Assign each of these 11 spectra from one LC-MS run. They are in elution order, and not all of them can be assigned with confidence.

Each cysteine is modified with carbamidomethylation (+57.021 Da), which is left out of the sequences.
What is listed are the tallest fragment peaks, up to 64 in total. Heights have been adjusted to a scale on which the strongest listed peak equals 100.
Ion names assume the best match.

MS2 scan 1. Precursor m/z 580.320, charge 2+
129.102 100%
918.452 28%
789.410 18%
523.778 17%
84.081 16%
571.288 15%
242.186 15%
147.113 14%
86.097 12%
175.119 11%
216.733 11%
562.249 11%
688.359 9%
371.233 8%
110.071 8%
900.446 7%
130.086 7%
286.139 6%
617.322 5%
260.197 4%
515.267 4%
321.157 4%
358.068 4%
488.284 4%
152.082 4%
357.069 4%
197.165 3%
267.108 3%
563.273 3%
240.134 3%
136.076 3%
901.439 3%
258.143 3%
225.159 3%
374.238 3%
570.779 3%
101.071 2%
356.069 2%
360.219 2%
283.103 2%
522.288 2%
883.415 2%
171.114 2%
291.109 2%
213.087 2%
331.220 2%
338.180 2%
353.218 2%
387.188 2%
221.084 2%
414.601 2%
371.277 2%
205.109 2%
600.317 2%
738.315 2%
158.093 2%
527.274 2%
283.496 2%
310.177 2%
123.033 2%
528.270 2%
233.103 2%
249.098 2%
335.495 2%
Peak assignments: 147.113: y1+ +K, 260.197: y2+ +L, 374.238: y3+ +N, 488.284: y4+ +N, 617.322: y5+ +E, 688.359: y6+ +A, 789.410: y7+ +T, 918.452: y8+ +E, 523.778: y9++ +K, 242.186: b2+ +LK, 371.233: b3+ +E, 900.446: b8+, 129.102: y1-H2O+, 130.086: y1-NH3+, 901.439: y8-NH3+, 515.267: y9-NH3++, 225.159: b2-NH3+, 353.218: b3-H2O+, 883.415: b8-NH3+, 84.081: imm K-NH3, 86.097: imm L/I
Match: LKETAENNLK
How sure: 0.99

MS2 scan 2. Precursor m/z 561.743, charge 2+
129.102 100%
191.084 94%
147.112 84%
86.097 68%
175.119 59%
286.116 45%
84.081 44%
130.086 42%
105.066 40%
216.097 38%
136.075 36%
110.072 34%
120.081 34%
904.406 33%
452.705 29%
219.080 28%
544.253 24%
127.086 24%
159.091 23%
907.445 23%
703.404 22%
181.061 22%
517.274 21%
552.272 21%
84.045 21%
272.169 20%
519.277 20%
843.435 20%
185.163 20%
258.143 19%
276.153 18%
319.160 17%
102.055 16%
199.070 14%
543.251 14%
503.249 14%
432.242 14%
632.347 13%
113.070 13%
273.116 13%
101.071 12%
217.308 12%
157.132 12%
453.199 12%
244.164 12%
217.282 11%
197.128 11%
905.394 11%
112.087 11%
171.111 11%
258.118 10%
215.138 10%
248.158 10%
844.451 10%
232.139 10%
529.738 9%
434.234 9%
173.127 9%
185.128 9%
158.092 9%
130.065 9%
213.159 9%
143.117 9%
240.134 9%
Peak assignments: 147.112: y1+ +K, 248.158: y2+ +T, 434.234: y3+ +W, 904.406: y7+, 452.705: y7++, 219.080: b2+ +M(ox)A, 129.102: y1-H2O+, 130.086: y1-NH3+, 191.084: a2+, 529.738: parent-CH4SO++, 84.045: imm E-H2O, 84.081: imm K-NH3, 102.055: imm E, 159.091: imm W
Match: M(ox)APEEDWTK
How sure: 0.99
Apparently also in the isolation window: SQGM(ox)ALSLGDK (2+), giving 216.097: b2+, 273.116: b3+, 319.160: y3+, 432.242: y4+, 519.277: y5+

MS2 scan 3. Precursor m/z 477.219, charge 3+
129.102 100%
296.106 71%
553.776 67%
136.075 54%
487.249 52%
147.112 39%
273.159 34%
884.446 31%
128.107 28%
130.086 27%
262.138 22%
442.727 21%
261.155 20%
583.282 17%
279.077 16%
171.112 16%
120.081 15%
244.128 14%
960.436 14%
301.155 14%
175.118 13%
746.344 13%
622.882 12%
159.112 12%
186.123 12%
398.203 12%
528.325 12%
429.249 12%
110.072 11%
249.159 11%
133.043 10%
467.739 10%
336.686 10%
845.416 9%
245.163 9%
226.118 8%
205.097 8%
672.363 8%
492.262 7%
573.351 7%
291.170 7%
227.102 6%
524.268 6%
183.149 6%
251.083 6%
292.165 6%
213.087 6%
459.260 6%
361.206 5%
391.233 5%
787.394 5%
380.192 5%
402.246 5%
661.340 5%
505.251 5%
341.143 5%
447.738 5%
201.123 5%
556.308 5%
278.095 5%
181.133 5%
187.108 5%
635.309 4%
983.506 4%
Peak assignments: 147.112: y1+ +K, 262.138: y2+ +D, 361.206: y3+ +V, 524.268: y4+ +Y, 447.738: y7++ +RVD, 505.251: y8++ +D, 553.776: y9++ +P, 635.309: y10++ +Y, 129.102: y1-H2O+, 130.086: y1-NH3+, 244.128: y2-H2O+, 133.043: a1+, 296.106: a2+, 583.282: int. PDRVD, 746.344: int. PDRVDY, 136.075: imm Y
Match: CYPDRVDYVDK
How sure: 0.99

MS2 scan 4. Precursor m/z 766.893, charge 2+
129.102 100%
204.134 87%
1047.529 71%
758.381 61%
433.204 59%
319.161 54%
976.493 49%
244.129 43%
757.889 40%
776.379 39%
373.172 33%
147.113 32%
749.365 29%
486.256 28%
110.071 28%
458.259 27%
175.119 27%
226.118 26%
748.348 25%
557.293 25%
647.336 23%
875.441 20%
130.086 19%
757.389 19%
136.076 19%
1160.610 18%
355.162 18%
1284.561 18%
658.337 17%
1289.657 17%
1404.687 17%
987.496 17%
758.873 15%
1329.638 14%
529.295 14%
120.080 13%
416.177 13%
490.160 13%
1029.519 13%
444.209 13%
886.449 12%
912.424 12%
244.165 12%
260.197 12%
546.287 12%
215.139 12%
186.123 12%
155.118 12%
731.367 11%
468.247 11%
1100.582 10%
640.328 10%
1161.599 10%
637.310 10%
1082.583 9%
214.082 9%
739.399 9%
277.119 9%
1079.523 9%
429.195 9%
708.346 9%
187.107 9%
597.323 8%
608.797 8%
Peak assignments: 147.113: y1+ +K, 204.134: y2+ +G, 546.287: y5+ +DLN, 976.493: y9+, 1404.687: y13+, 557.293: b5+, 987.496: b9+, 1329.638: b12+ +DLN, 129.102: y1-H2O+, 130.086: y1-NH3+, 186.123: y2-H2O+, 187.107: y2-NH3+, 608.797: y11-H2O++, 529.295: a5+, 757.889: parent-H2O++, 758.381: parent-NH3++, 429.195: int. AVEE
Match: KAVEEMNGKDLNGK
How sure: 0.80
Alternative assignments: KAVEEMNGKLDNGK (0.05)

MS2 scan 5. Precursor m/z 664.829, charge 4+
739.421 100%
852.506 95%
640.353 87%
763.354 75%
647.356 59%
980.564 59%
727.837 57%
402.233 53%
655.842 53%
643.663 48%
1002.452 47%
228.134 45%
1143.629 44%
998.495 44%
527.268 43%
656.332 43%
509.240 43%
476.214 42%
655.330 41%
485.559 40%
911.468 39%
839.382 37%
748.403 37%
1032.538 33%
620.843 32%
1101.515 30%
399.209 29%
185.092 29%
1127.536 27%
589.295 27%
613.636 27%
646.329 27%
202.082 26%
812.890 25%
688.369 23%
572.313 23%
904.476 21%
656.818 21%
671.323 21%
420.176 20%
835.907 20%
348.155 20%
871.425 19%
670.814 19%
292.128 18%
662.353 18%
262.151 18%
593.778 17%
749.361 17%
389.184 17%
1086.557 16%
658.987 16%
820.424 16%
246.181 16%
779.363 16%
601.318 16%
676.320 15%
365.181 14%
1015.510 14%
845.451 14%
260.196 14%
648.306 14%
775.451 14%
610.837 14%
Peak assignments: 402.233: y4+, 662.353: y6+ +M(ox)I, 904.476: y8+ +EI, 1032.538: y9+ +Q, 820.424: b8+, 593.778: b12++, 670.814: b14++ +PG, 727.837: b15++ +N, 485.559: b15+++, 763.354: b16++ +A, 509.240: b16+++, 812.890: b17++ +V, 1015.510: y9-NH3+
Match: GRPAPGFHHGDGPGNAVQEIM(ox)IPASK
How sure: 0.90
Apparently also in the isolation window: SPYQLVLQHSR (2+), giving 185.092: b2+, 262.151: y2+, 348.155: b3+, 399.209: y3+, 476.214: b4+, 527.268: y4+, 589.295: b5+, 640.353: y5+, 688.369: b6+, 739.421: y6+, 852.506: y7+, 980.564: y8+, 1143.629: y9+

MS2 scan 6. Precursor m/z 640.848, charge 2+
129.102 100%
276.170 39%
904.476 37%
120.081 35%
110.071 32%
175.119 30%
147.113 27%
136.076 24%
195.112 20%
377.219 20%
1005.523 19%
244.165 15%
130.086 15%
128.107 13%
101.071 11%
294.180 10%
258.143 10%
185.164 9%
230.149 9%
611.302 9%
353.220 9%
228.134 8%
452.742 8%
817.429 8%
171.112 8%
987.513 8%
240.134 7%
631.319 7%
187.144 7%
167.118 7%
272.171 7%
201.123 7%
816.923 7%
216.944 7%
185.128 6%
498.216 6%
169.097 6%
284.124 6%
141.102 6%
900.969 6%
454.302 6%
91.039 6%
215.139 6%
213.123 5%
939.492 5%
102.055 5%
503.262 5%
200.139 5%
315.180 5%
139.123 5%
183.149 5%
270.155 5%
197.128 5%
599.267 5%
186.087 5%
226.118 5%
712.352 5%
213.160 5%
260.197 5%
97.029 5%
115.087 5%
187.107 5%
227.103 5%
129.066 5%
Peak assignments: 147.113: y1+ +K, 294.180: y2+ +F, 904.476: y8+, 452.742: y8++, 1005.523: y9+ +T, 503.262: y9++, 276.170: b2+ +FK, 377.219: b3+ +T, 987.513: b9+, 129.102: y1-H2O+, 130.086: y1-NH3+, 498.216: int. PEEAA, 611.302: int. PEEAAL, 102.055: imm E, 120.081: imm F
Match: FKTPEEAALFK
How sure: 0.90

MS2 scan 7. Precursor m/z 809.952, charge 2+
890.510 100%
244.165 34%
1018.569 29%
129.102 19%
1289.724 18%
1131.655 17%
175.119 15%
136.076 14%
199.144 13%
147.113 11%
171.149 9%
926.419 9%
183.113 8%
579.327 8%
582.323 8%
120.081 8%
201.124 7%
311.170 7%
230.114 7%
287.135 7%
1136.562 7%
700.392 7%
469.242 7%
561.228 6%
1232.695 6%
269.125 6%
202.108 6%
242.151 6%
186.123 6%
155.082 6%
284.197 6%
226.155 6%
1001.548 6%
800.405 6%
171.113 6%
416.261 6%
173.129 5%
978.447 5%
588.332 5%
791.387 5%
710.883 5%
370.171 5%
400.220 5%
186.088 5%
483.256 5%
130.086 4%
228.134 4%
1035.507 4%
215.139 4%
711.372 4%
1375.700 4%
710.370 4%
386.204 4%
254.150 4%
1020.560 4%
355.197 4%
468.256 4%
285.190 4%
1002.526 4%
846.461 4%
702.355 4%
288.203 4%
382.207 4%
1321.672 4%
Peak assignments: 175.119: y1+ +R, 288.203: y2+ +I, 416.261: y3+ +Q, 579.327: y4+ +Y, 890.510: y7+ +PTL, 1018.569: y8+ +Q, 1131.655: y9+ +L, 1232.695: y10+ +T, 1289.724: y11+ +G, 201.124: b2+ +VT, 386.204: b4+ +QG, 1001.548: y8-NH3+, 700.392: y12-H2O++, 183.113: b2-H2O+, 311.170: b3-H2O+, 469.242: b5-H2O+, 582.323: b6-H2O+, 711.372: b7-NH3+, 173.129: a2+, 186.088: int. QG, 215.139: int. TL, 230.114: int. TQ, 242.151: int. LQ, 269.125: int. TQG-H2O, 287.135: int. TQG, 400.220: int. QGTL, 136.076: imm Y
Match: VTQGTLQPTLYQIR isolated at M+1
How sure: 0.90
Alternative assignments: VVVGKTFDAIVMDPK (0.05)

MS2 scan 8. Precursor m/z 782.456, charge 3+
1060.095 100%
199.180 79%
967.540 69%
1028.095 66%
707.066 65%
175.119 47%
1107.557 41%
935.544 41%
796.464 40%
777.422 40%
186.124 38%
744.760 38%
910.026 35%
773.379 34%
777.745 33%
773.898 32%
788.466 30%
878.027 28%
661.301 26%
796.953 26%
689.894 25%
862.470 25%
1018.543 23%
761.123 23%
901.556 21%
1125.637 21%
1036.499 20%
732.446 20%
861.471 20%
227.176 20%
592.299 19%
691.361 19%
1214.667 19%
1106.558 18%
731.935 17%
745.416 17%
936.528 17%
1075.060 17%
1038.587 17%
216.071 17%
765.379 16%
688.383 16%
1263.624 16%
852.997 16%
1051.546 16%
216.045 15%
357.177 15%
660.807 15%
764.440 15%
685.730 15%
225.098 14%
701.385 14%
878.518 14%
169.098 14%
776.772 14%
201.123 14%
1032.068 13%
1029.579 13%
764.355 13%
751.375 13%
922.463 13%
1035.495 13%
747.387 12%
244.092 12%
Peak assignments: 175.119: y1+ +R, 731.935: y12++, 796.464: y13++ +E, 852.997: y14++ +L, 910.026: y15++ +N, 967.540: y16++ +D, 1060.095: y18++ +GK, 707.066: y18+++, 744.760: y19+++ +I, 227.176: b2+ +II, 878.027: y15-CH4SO++, 935.544: y16-CH4SO++, 1028.095: y18-CH4SO++, 936.528: b9-H2O+, 199.180: a2+, 761.123: parent-CH4SO+++, 776.772: parent-NH3+++, 357.177: int. NLE
Match: IIGKDNLEALQRPM(ox)LLHLVR
How sure: 0.90

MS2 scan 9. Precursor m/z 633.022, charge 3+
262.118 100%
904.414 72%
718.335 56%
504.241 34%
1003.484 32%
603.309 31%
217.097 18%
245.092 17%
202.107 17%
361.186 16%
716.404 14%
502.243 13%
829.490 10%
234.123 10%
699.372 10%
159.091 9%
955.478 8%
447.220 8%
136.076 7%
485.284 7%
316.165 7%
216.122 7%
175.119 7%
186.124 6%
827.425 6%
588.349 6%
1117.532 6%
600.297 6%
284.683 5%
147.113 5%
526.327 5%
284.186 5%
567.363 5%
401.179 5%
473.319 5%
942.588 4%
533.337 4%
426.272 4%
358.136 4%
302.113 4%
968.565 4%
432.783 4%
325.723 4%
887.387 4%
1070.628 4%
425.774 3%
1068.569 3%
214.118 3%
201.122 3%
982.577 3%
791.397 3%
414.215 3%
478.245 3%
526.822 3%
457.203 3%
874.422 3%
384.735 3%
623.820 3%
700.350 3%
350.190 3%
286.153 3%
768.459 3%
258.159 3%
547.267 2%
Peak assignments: 175.119: y1+ +R, 473.319: y4+ +AVK, 588.349: y5+ +D, 716.404: y6+ +Q, 829.490: y7+ +I, 1070.628: y9+ +QL, 600.297: b5+, 699.372: b6+ +V, 350.190: b6++, 827.425: b7+ +Q, 414.215: b7++, 955.478: b8+ +Q, 478.245: b8++, 1068.569: b9+ +L, 526.822: y9-H2O++
Match: KQEVDVQQLIQDAVKR
How sure: 0.90

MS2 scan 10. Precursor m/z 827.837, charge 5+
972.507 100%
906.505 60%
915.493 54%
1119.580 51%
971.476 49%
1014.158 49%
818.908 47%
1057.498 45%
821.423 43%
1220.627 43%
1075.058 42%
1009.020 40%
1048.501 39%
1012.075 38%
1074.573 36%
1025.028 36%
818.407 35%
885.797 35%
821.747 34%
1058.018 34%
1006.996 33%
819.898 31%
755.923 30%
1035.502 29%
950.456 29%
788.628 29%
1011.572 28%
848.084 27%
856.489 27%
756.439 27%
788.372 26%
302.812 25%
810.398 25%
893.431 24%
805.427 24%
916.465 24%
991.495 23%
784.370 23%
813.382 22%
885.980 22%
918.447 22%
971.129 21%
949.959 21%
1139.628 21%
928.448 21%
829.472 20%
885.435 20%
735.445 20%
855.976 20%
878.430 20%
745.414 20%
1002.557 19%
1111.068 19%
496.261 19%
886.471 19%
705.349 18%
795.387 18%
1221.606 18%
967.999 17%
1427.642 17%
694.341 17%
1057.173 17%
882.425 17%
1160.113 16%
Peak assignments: 755.923: y14++, 855.976: y16++ +TV, 906.505: y17++ +T, 1011.572: y19++ +PL, 915.493: y26+++, 878.430: b7+, 496.261: b8++ +I, 893.431: b15++, 949.959: b16++ +I, 1006.996: b17++ +N, 1057.498: b18++ +T, 705.349: b18+++, 1002.557: y19-H2O++, 1048.501: b18-H2O++, 950.456: b16++ iso1, 1012.075: y19++ iso1
Match: HRPDLCVIWVDAHADINTPLTTVSGNIHGQPLSFLIK
How sure: 0.90

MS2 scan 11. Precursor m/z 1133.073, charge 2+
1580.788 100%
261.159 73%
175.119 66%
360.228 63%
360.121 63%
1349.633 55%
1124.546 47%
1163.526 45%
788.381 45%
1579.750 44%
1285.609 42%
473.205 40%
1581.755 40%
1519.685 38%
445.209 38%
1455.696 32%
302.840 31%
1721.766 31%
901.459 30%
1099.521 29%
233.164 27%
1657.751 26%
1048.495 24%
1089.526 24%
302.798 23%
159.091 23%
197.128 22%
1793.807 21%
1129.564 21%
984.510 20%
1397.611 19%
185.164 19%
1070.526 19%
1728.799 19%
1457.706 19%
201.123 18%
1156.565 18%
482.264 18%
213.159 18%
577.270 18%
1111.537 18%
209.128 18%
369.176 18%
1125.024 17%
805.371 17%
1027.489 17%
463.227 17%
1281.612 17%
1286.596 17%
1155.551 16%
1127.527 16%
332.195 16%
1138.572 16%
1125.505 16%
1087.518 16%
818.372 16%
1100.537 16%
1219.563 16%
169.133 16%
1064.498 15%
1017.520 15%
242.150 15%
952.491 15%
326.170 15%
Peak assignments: 175.119: y1+ +R, 788.381: y7+, 901.459: y8+ +L, 1048.495: y9+ +M(ox), 1163.526: y10+ +D, 1349.633: y11+ +W, 1519.685: y13+ +GL, 1721.766: y15+ +SD, 261.159: b2+ +FL, 360.228: b3+ +V, 1285.609: y11-CH4SO+, 1728.799: y16-CH4SO+, 233.164: a2+, 1124.546: parent-NH3++, 159.091: imm W
Match: FLVLASDGLWDM(ox)LGNEDVVR
How sure: 0.90

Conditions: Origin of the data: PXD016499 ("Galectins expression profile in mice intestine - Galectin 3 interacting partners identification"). Taxonomy: Mus musculus. Sample conditions: strain: C57BL/6; material: jejunum enterocytes. Digestion protease: trypsin. Fragmentation used: HCD.